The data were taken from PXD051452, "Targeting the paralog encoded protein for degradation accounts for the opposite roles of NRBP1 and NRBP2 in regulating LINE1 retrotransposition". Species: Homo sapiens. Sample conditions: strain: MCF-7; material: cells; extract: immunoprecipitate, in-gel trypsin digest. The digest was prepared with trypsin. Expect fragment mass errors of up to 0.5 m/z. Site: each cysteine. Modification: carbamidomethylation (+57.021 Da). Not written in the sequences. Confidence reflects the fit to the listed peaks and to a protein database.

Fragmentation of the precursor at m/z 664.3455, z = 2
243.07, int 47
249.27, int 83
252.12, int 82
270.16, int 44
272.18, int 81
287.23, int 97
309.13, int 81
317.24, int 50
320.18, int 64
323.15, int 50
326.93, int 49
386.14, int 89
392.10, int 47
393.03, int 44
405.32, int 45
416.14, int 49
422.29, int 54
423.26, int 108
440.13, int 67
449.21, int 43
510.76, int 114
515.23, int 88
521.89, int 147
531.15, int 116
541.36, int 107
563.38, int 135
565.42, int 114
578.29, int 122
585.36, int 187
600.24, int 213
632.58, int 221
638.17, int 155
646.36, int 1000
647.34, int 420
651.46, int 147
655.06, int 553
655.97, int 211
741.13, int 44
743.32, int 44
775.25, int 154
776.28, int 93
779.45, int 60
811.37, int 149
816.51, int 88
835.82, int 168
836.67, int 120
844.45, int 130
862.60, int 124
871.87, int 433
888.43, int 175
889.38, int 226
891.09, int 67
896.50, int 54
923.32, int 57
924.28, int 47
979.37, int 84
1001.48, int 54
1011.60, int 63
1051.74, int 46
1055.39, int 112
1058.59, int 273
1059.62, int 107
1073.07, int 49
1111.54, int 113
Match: [+42.0106]-VQGLLEEEAAAR
Reliability: 0.85
Competing matches: none close
PTMs: acetylation on the N-terminus; Molecular formula: C56H94N16O21; Calculated mass: 1326.6779 Da; Cleavages seen: 7 of 11; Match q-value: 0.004; Protein's organism: Homo sapiens; Precursor neutral mass: 1326.676 Da; Order taken from the database: V1-Q2, E8-A9, A10-R12
Peaks accounted for: 317.24 y3 +AAR, 646.36 y6 +EEA, 775.25 y7 +E, 888.43 y8 +L, 1001.48 y9 +L, 1058.59 y10 +G, 270.16 b2 +[+42.0106]-VQ, 440.13 b4 +GL, 811.37 b7 +LEE, 1011.60 b9 +EA, 252.12 b2-18, 309.13 b3-18, 422.29 b4-18, 423.26 b4-17, 923.32 b8-17, 655.06 precursor-18^2+, 647.34 y6 13C, 776.28 y7 13C, 1059.62 y10 13C